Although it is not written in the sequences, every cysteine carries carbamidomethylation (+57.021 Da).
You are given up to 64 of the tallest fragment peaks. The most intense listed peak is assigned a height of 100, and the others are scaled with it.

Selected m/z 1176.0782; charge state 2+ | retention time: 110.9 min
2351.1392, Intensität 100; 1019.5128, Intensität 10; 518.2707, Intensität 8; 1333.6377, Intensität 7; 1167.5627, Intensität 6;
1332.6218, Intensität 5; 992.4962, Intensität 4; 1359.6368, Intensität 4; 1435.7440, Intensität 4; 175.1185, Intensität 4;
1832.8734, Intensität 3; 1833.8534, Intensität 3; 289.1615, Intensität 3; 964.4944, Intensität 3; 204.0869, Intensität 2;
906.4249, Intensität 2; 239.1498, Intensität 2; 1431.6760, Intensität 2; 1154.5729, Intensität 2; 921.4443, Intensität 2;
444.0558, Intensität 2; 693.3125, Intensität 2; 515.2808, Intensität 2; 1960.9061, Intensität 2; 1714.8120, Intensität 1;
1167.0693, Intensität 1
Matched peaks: y1 175.1185 | y2 289.1615 | y6 693.3125 | y8 906.4249 | y9 1019.5128 | y12 1359.6368 | y17 1833.8534 | b4 518.2707 | b8 921.4443 | b9 992.4962 | b12 1332.6218 | b2-NH3 239.1498 | a9 964.4944 | precursor-H2O++ 1167.0693 | precursor-NH3++ 1167.5627 | precursor 2351.1392
Likeliest peptide: VRFDAQGFAPQDINVTSSENR 0.90
Modified residues: none
Chemical formula: C100H155N31O35
Calculated monoisotopic mass: 2350.1302 Da
Mass error: +5.0 ppm
Share of listed intensity explained: 86%
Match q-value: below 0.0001
Measured neutral mass: 2350.142 Da

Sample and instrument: organism=Schistosoma mansoni. The sample: material: male head; time: adult, 45 days after mouse infection; sex: male. Enzymatic digestion was performed using trypsin.